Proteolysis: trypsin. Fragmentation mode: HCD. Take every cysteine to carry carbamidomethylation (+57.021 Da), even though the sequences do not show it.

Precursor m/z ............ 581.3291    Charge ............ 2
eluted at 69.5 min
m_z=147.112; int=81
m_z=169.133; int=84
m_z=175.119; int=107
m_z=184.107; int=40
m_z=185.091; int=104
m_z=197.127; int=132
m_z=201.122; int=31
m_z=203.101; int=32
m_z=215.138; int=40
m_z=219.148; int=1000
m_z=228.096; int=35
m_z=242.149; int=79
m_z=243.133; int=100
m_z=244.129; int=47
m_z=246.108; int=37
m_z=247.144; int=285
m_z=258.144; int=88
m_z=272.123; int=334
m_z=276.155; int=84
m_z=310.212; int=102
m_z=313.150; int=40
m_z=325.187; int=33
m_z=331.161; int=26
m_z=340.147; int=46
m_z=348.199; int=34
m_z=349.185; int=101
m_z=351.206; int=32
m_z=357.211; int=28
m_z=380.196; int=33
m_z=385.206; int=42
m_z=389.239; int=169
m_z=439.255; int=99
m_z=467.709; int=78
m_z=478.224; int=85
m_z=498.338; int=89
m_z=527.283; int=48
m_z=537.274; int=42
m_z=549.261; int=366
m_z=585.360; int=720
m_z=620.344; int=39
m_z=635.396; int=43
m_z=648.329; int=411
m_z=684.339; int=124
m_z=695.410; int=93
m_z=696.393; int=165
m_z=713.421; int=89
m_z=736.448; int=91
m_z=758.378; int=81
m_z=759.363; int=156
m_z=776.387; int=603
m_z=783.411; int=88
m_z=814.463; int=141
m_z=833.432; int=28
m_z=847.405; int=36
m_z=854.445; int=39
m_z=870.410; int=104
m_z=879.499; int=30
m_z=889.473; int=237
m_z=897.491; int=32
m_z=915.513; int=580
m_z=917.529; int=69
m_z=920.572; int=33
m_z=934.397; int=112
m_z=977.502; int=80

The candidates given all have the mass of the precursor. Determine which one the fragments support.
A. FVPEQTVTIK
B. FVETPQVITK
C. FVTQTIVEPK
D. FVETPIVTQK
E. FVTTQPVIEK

FVTTQPVIEK, candidate E. Matching the b and y ions to the spectrum gives 3 for A, 3 for B, 5 for C, 3 for D and 9 for E.

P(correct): 99%
Annotated peaks: 147.112 -> y1; 276.155 -> y2; 389.239 -> y3; 585.360 -> y5; 713.421 -> y6; 357.211 -> y6++; 814.463 -> y7; 915.513 -> y8; 247.144 -> b2; 258.144 -> y2-H2O; 695.410 -> y6-H2O; 696.393 -> y6-NH3; 219.148 -> a2; 169.133 -> int. PV-CO; 185.091 -> int. TT-H2O; 197.127 -> int. PV; 201.122 -> int. VT; 203.101 -> int. TT; 215.138 -> int. IE-CO; 243.133 -> int. IE; 310.212 -> int. PVI; 313.150 -> int. TTQ-H2O; 325.187 -> int. QPV; 331.161 -> int. TTQ; 439.255 -> int. PVIE
Looks chimeric with: GDVIQVAESSR, charge 2, m/z 580.80; its peaks: 175.119 -> y1; 272.123 -> b3; 349.185 -> y3; 385.206 -> b4; 478.224 -> y4; 549.261 -> y5; 648.329 -> y6; 776.387 -> y7; 889.473 -> y8